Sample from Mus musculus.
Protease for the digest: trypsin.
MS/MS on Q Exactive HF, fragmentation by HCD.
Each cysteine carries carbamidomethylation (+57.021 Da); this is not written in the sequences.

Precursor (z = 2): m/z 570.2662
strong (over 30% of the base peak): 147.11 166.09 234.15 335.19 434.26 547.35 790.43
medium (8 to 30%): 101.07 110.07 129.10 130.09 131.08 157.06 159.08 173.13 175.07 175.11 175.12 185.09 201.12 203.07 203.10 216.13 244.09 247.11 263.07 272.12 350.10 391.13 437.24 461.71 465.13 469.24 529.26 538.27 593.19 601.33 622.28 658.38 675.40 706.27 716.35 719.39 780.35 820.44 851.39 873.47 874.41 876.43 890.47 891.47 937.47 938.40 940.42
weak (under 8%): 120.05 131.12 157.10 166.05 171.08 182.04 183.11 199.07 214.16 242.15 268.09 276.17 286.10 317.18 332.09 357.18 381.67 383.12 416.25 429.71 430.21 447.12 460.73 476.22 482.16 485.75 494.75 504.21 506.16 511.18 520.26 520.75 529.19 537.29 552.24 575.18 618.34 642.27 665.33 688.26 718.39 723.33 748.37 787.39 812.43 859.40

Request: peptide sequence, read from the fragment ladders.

With m/z 570.2662 and charge 2+, the precursor has a neutral mass of 1138.518 Da.

y ladder as read from the C-terminus, with water plus a proton (19.018) as the base:
y1 147.11: +128.09 = K
y2 234.15: +87.04 = S
y3 335.19: +101.04 = T
y4 434.26: +99.07 = V
y5 547.35: +113.09 = L/I
y6 675.40: +128.05 = Q
y7 790.43: +115.03 = D
y8 937.47: +147.04 = M(+15.99)
From the last y ion up to MH+: 202.06 = a gap consistent with D + S

Reading from the N-terminal end, the b series starts at a proton (1.007):
b2 203.07: +202.06 = a gap consistent with A + M, or D + S
b3 350.10: +147.03 = M(+15.99)
b4 465.13: +115.03 = D
b5 593.19: +128.06 = Q
b6 706.27: +113.08 = L/I

From these steps alone: <gap 202.06>M[Oxidation]DQLVTSK. Read L as L or I.

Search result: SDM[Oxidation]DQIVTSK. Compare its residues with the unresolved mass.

SD weighs 202.059, for the gap of 202.06.
Whole peptide: calculated 1138.518 Da, measured 1138.518.

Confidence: 0.99
Ions assigned: Imm-Q 101.07, y_1-18 129.10, y_1-17 130.09, y_1 147.11, internal VT-28 173.13, a_2 175.07, internal VT-18 183.11, internal VT 201.12, b_2 203.07, internal QI-28 214.16, y_2-18 216.13, y_2 234.15, internal QI 242.15, internal DQ 244.09, internal DM[Oxidation] 263.07, b_3-64 286.10, y_3-18 317.18, b_3-18 332.09, y_3 335.19, b_3 350.10, internal DQI 357.18, internal M[Oxidation]DQ 391.13, y_4-18 416.25, y_4 434.26, y_8-64^2 437.24, b_4-18 447.12, y_8-17^2 460.73, b_4 465.13, y_8^2 469.24, internal M[Oxidation]DQI 504.21, internal DM[Oxidation]DQ 506.16, b_5-64 529.19, p-64^2 538.27, y_5 547.35, b_5-18 575.18, b_5 593.19, y_6-17 658.38, y_6 675.40, b_6-18 688.26, b_6 706.27, y_7 790.43, y_8-64 873.47, y_8 937.47
Likely interfering peptide: TTSAGTGGM[Oxidation]WR, 2+, precursor 570.76. Ions: y_1 175.12, b_2 203.10, y_5 622.28, y_6 723.33, y_7 780.35, y_8 851.39